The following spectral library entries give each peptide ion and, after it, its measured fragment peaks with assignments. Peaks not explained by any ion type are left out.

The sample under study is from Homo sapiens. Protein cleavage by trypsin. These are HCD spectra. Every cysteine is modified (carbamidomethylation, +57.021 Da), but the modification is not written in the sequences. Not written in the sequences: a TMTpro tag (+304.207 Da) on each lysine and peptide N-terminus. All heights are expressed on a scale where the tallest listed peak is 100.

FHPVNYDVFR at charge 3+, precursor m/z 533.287
110.07 100 immonium H
112.09 3 immonium R-NH3
120.08 14 immonium F
136.08 4 immonium Y
158.09 7 y1-NH3
169.13 60 internal PV-CO
175.12 27 y1
197.13 12 internal PV
214.12 2 internal VN
219.15 3 internal VF-CO
235.12 4 internal HP
247.14 2 internal VF
250.12 5 internal NY-CO
278.11 10 internal NY
279.10 3 internal YD
295.18 20 b2++
305.16 12 y2-NH3
305.22 12 intact tag
311.17 9 internal PVN
322.19 6 y2
343.70 3 b3++
393.14 11 internal NYD
393.24 2 b4++
404.23 3 y3-NH3
421.26 38 y3
424.29 27 a1
450.26 4 b5++
452.28 95 b1
492.21 6 internal VNYD
505.26 2 y8++
519.26 4 y4-NH3
536.28 11 y4
561.35 35 a2
564.78 3 y9-H2O++
589.26 3 internal PVNYD
589.34 72 b2
682.32 2 y5-NH3
699.34 18 y5
796.36 13 y6-NH3
813.39 81 y6
895.43 3 y7-NH3
912.46 36 y7
992.49 3 y8-NH3
1009.51 43 y8
1146.57 3 y9
Estimated probability: 0.99

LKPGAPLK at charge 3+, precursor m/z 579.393
305.21 42 intact tag
390.30 14 a1
418.30 38 b1
425.80 33 b2++
451.32 66 y1
502.84 12 b4++
538.36 30 b5++
564.40 12 y2
658.42 7 internal KPGA
659.94 15 y7++
661.46 86 y3
850.60 19 b2
886.57 100 y6
1047.72 7 a5
1075.71 9 b5
Estimated probability: 0.85